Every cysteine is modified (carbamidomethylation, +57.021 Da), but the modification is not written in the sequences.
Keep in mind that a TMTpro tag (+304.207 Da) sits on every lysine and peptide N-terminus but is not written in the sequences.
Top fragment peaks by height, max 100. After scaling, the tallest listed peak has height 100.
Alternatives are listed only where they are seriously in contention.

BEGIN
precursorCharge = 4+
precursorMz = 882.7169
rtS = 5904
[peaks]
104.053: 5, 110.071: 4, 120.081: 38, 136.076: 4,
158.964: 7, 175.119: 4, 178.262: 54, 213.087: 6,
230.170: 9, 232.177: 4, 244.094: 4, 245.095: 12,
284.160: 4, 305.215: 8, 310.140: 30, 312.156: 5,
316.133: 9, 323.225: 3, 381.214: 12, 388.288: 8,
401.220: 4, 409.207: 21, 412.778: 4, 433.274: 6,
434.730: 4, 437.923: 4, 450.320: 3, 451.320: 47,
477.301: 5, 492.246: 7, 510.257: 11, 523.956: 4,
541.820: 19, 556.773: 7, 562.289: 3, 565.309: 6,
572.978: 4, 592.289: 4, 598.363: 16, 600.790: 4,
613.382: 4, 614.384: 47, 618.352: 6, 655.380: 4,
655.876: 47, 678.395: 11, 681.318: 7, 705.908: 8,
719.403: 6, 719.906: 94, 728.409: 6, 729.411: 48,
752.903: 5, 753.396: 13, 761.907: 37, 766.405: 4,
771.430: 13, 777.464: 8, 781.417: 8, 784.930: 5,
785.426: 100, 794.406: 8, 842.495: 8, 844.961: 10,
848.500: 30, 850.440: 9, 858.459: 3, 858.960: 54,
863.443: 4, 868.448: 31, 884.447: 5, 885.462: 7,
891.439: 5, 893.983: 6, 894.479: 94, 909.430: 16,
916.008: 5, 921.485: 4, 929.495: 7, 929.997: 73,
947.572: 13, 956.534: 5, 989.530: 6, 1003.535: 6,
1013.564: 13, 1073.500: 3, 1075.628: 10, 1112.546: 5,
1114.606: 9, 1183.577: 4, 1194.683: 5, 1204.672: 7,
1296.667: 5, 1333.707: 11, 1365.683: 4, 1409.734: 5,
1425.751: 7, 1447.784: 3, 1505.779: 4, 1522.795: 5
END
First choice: SKEEIDQMFAAFPPDVTGNLDYK
Posterior probability: 99%
Modified residues: only the fixed ones; Error: -2.6 ppm; Matched intensity: 64%; Cleavage: one end was not made by the enzyme; Order not shown by the fragments: S1-K2, P14-V16
Explained peaks: M immonium (104.053), F immonium (120.081), Y immonium (136.076), int(PD) (213.087), int(DQ) (244.094), whole tag (305.215), int(PPD) (310.140), int(PDV) (312.156), int(PPDV) (409.207), b2²⁺ (412.778), y1 (451.320), b3²⁺ (477.301), int(PPDVT) (510.257), b4²⁺ (541.820), b5²⁺ (598.363), y2 (614.384), b6²⁺ (655.876), b7²⁺ (719.906), y3 (729.411), y11-H2O²⁺ (752.903), y11-NH3²⁺ (753.396), y11²⁺ (761.907), b8²⁺ (785.426), y4 (842.495), b9-NH3²⁺ (850.440), b9²⁺ (858.960), b10²⁺ (894.479), b11-NH3²⁺ (921.485), b11²⁺ (929.997), y5 (956.534), b12²⁺ (1003.535), y6 (1013.564), y7 (1114.606), y10 (1425.751), y11-NH3 (1505.779), y11 (1522.795)

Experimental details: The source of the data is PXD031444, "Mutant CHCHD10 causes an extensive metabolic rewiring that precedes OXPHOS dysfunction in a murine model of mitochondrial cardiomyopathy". Organism of origin: Mus musculus. Recorded for this sample: material: heart. Proteolysis: trypsin. MS/MS on Orbitrap Fusion Lumos, fragmentation by HCD.